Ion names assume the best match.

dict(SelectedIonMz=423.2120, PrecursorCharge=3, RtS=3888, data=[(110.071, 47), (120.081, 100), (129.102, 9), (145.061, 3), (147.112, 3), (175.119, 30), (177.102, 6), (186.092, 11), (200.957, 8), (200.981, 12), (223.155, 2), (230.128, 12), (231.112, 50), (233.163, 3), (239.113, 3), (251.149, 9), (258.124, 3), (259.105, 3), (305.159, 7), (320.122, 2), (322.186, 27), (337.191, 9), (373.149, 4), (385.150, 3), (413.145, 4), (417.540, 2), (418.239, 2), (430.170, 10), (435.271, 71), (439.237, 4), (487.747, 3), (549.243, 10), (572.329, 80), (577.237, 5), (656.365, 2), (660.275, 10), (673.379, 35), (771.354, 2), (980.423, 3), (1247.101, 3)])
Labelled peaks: 175.119 is y1 +R, 322.186 is y2 +F, 435.271 is y3 +L, 572.329 is y4 +H, 673.379 is y5 +T, 337.191 is y5++, 439.237 is y7++ +GF, 305.159 is y2-NH3, 487.747 is y8-H2O++, 258.124 is b2-H2O, 259.105 is b2-NH3, 373.149 is b3-H2O, 430.170 is b4-H2O, 577.237 is b5-H2O, 417.540 is p-NH3+++, 223.155 is int(HL-CO), 239.113 is int(TH), 251.149 is int(HL), 320.122 is int(FDG), 110.071 is imm H, 120.081 is imm F
Possible sequences: {"QFDGFTHLFR": "99%"}
Modified residues: none
Intensity explained: 75%
Bonds covered: 6 of 9
Organism: Apis mellifera
Neutral mass: 1266.614 Da
Residues the ladder does not order: Q1-D3, G4-F5

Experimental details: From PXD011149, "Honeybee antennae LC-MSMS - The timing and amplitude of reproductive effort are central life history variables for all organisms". The analysed material came from Apis mellifera. The proteins underwent trypsin digestion. Instrument = Q Exactive.